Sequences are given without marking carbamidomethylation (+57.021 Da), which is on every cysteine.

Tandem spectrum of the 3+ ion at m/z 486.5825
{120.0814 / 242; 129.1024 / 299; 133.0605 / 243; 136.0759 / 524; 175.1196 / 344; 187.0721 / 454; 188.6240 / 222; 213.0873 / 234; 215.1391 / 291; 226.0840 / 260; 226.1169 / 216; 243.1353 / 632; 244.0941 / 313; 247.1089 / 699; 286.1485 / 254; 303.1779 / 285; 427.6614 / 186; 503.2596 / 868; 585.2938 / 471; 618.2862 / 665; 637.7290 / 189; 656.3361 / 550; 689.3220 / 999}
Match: KNVQDAIADAEQR, 99%
Modifications: none; Chemical formula: C59H100N20O23; Protein match: Keratin, type II cytoskeletal 2 epidermal (KRT2, P35908); Protein positions: 418-430; Observed mass: 1456.726 Da; Residues the ladder does not order: K1-D5, A10-E11
Identified fragments: y1 +R (175.12), y2 +Q (303.18), y4 +AE (503.26), y5 +D (618.29), y6 +A (689.32), b5 (585.29), b6 +A (656.34), y2-NH3 (286.15), b2-NH3 (226.12), int(DA) (187.07), int(QD) (244.09)

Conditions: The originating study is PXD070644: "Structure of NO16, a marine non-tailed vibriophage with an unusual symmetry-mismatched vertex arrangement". Species listed for the study: Vibrio anguillarum and Elsinorevirus NO16. Protease for the digest: trypsin. Spectra were recorded on Orbitrap Exploris 240 using HCD fragmentation.